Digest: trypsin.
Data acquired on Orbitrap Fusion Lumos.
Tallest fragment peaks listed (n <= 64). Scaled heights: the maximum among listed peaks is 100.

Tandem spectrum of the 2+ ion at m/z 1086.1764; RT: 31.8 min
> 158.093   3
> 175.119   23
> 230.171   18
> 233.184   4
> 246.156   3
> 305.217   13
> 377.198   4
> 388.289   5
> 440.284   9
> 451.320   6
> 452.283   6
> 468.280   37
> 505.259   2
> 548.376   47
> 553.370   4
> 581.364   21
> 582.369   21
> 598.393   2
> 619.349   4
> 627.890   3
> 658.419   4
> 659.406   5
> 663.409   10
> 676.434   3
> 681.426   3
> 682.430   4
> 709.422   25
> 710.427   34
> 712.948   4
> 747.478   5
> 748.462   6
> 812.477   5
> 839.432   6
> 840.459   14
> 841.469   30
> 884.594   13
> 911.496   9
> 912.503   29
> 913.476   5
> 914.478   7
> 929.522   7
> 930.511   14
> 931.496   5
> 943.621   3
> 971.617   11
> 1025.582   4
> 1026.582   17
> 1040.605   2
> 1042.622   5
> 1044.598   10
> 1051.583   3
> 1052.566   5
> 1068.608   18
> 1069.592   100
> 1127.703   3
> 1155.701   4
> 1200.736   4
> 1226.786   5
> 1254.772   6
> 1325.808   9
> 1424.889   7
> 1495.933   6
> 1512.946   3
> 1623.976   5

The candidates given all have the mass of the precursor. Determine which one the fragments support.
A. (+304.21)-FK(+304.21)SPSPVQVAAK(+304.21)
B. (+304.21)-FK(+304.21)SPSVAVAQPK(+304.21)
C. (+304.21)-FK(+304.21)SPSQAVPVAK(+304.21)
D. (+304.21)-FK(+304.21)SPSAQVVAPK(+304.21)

Result: B, (+304.21)-FK(+304.21)SPSVAVAQPK(+304.21). Compare the matched b and y ions: 6 for A, 19 for B, 6 for C and 9 for D.

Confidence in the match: 99%
Annotated peaks: 305.22 (whole tag), 451.32 (y1), 452.28 (b1), 548.38 (y2), 627.89 (b6^2), 658.42 (y3-H2O), 659.41 (y3-NH3), 663.41 (b7^2), 676.43 (y3), 712.95 (b8^2), 747.48 (y4), 748.46 (b9^2), 812.48 (b10^2), 884.59 (b2), 943.62 (a3), 971.62 (b3), 1127.70 (a5), 1155.70 (b5), 1200.74 (y9), 1226.79 (a6), 1254.77 (b6), 1325.81 (b7), 1424.89 (b8), 1495.93 (b9), 1623.98 (b10)